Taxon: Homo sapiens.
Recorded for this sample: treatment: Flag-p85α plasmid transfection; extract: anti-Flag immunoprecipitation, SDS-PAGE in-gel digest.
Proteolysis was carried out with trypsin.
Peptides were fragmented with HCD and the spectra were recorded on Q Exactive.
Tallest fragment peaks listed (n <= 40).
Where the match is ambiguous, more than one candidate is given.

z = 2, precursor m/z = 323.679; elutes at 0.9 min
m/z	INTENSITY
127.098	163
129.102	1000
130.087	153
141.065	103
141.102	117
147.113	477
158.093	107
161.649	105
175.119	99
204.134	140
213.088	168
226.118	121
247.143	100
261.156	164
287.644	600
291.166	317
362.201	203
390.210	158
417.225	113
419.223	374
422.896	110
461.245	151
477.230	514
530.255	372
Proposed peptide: VQGASGK
Match confidence: secure
Modifications: none
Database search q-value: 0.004
Protein: RNA-binding protein 25 (RBM25, P49756)
Residues whose order the peaks leave open: V1-Q2
Peak identities:
* 147.113 = y1 +K
* 204.134 = y2 +G
* 291.166 = y3 +S
* 362.201 = y4 +A
* 419.223 = y5 +G
* 129.102 = y1-H2O
* 130.087 = y1-NH3
* 530.255 = y6-NH3